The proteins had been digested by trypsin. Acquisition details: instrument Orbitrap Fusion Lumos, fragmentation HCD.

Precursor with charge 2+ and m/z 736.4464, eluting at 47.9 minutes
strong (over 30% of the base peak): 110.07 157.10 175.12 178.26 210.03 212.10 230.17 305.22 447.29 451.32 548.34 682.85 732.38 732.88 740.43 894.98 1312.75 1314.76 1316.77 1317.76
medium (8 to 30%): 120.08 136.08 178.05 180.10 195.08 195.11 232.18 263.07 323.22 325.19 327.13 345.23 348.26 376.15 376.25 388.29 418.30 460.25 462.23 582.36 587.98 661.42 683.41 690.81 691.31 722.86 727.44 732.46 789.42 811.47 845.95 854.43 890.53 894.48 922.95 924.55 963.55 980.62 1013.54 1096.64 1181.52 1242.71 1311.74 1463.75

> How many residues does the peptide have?
It has 9 residues.

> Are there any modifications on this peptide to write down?
Yes. To be listed: a TMTpro tag on the N-terminus and a TMTpro tag on K9.

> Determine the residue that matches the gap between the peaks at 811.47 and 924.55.
The spacing of 113.08 matches leucine or isoleucine (L/I), whose residue mass is 113.08.

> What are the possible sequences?
- (tmtpro)-AATLAGTMK(tmtpro) - 99%

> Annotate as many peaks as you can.
451.32	y(1)
548.34	b(3)
447.29	b(2)
740.43	y(4)
305.22	tag ion
732.46	b(5)
661.42	b(4)
376.25	b(1)
811.47	y(5)
582.36	y(2)
1096.64	y(8)
924.55	y(6)
890.53	b(7)
683.41	y(3)
727.44	parent-H2O++
348.26	a(1)

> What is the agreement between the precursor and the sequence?
Error +3.9 ppm vs. calculated m/z 736.4435.